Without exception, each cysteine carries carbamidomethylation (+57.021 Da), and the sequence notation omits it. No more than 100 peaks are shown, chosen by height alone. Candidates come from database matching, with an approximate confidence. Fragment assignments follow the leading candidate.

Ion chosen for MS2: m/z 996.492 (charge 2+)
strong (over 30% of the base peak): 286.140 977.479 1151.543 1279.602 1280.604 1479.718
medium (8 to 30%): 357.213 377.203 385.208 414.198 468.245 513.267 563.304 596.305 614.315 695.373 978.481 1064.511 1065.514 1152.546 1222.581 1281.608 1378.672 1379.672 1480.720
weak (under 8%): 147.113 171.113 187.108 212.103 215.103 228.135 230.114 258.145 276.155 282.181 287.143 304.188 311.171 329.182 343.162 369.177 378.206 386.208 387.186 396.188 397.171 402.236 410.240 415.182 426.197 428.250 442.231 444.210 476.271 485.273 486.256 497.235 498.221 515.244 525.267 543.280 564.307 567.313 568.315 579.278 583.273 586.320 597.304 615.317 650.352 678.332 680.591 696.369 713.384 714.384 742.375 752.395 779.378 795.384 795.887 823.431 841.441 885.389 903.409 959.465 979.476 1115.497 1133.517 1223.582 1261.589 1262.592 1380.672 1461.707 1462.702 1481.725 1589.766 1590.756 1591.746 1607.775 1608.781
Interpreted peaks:
1279.60 y13
1280.60 y13+i
1151.54 y11
977.48 y9
286.14 b3
1479.72 y15
1378.67 y14
596.31 b6-H2O
1064.51 y10
1222.58 y12
1480.72 y15+i
1379.67 y14+i
1152.55 y11+i
385.21 b4
357.21 a4
614.32 b6
978.48 y9+i
563.30 y5
695.37 b7-H2O
1281.61 y13+2i
377.20 y3
414.20 ADVQ internal
1065.51 y10+i
513.27 b5
228.14 VQ internal
1607.78 y16
1590.76 y16-NH3
311.17 VQT-H2O internal
1223.58 y12+i
187.11 SV internal
713.38 b7
1261.59 y13-H2O
678.33 y6
1608.78 y16+i
779.38 y7
343.16 DVQ internal
1591.75 y16-NH3+i
215.10 DV internal
212.10 QT-H2O internal
329.18 VQT internal
795.38 y16-H2O²⁺
597.30 b6-H2O+i
1481.73 y15+2i
287.14 b3+i
979.48 y9+2i
171.11 b2
230.11 QT internal
823.43 b9-H2O
615.32 b6+i
258.15 a3
428.25 VQTV internal
1262.59 y13-H2O+i
444.21 DVQT internal
386.21 b4+i
1589.77 y16-H2O
147.11 y1
1380.67 y14+2i
752.40 b8-H2O
841.44 b9
795.89 y16-H2O²⁺+i
1462.70 y15-NH3
415.18 PTTD internal
476.27 y4
485.27 a5
276.16 y2
1461.71 y15-H2O
714.38 b7+i
586.32 a6
959.47 y9-H2O
378.21 y3+i
564.31 y5+i
387.19 SPTT internal
Rank 1: VADVQTVGASSPTTDSVTEK (firm, 99%)
Chemical formula: C82H138N22O35
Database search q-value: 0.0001
Protein match: Carboxysome assembly protein CcmN (ccmN, P72757)
Taxon: Synechocystis sp.
Order not fixed by the main ion series: V1-A2, P12-T13

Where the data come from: The specimen is from Synechocystis sp. PCC 6803 substr. GT-I. The sample: strain: PCC 6803 substrain GT-I; material: cells; medium: BG-11; setting: turbidostat photobioreactor, artificial day-night light regime, 7% CO2. The sample was digested using trypsin. How were the spectra acquired? On Q Exactive HF, using HCD.